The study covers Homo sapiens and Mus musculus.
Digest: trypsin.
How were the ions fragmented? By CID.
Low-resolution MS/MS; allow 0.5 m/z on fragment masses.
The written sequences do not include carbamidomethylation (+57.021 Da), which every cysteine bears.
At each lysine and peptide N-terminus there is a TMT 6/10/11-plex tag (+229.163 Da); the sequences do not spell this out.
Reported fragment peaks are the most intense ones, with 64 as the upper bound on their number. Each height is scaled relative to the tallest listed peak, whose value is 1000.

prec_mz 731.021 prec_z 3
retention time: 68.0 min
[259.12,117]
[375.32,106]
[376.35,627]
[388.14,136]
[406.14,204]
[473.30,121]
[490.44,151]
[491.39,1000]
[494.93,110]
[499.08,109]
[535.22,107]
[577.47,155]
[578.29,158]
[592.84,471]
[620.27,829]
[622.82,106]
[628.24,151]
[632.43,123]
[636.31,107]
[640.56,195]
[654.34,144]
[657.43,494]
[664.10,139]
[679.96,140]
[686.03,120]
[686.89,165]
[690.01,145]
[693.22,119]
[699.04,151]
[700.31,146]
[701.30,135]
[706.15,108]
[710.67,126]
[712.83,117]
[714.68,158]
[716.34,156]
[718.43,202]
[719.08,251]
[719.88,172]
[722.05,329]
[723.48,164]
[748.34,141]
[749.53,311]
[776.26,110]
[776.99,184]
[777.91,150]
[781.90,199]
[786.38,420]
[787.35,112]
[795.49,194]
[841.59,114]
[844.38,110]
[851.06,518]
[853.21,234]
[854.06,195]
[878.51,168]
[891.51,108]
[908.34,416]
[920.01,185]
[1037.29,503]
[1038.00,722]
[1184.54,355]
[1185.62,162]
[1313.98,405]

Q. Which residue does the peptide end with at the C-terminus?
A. Lysine, i.e. K.

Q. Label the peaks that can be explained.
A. 376.35 [y1] | 491.39 [y2] | 620.27 [y3] | 749.53 [y4] | 375.32 [y4++] | 878.51 [y5] | 699.04 [y9++] | 632.43 [b3] | 795.49 [b4] | 1184.54 [b7] | 592.84 [b7++] | 657.43 [b8++] | 722.05 [b9++] | 786.38 [b10++] | 851.06 [b11++] | 473.30 [y2-H2O] | 908.34 [b12++ or b5] | 1185.62 [b7 isotope]

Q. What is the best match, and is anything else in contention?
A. TWDYLEFEEEEDK (prob. 0.99)

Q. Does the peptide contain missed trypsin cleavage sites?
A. None were missed.

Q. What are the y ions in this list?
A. y1, y2, y3, y4, y5 and y9.

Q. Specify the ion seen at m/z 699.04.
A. That peak, m/z 699.04, is y9++: the last 9 residues (LEFEEEEDK), charge 2+.

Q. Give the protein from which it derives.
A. Glomulin (Glmn, Q8BZM1, Mus musculus), residues 267 to 279.